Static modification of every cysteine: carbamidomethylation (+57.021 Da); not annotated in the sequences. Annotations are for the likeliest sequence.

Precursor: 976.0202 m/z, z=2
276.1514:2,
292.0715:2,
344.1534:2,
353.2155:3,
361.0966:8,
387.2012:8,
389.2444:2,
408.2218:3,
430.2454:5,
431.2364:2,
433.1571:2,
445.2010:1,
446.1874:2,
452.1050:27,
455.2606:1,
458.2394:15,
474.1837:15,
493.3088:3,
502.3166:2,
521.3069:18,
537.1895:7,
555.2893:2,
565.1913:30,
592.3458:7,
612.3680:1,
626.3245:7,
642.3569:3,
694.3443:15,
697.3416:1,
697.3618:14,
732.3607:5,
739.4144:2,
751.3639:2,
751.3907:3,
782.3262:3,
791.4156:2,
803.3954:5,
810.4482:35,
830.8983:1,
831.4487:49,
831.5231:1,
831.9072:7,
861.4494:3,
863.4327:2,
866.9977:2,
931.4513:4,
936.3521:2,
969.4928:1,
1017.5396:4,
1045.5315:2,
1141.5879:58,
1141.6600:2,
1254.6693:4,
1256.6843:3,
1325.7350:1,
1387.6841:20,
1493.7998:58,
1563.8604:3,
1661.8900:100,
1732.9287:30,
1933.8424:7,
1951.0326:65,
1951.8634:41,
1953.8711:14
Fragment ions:
353.2155 → int(PAAI)
387.2012 → b4
408.2218 → int(PAPAA)
430.2454 → a5
431.2364 → y4
458.2394 → b5
521.3069 → int(PAPAAI)
555.2893 → b6
626.3245 → b7
697.3618 → b8
732.3607 → y7
803.3954 → y8
810.4482 → b9
831.4487 → y17++
931.4513 → y9
1141.5879 → y11
1254.6693 → y12
1493.7998 → y15
1661.8900 → y17
1732.9287 → y18
1951.0326 → precursor
Proposed peptides:
* AFAPAPAAIPLQAETAGAQR (confident, 99%)
Mods: none
Elemental formula: C87H139N25O26
Monoisotopic mass: 1950.0323 Da
Bond coverage: 12 of 19
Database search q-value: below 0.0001
Residues whose order the peaks leave open: A1-F2, P10-L11, E14-A16, G17-R20
Looks chimeric with: CMCLPGSEGVACQIIEK [z=2] - b3 452.1050, b4 565.1913, y7 861.4494, y9 1017.5396, y13 1387.6841

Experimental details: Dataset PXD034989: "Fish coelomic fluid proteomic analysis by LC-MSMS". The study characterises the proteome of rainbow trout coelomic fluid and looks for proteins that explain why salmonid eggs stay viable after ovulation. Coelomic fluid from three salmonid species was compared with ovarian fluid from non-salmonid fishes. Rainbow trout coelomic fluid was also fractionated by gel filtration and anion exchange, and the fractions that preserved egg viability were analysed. The peptides result from digestion with trypsin. The instrument in this experiment was timsTOF Pro.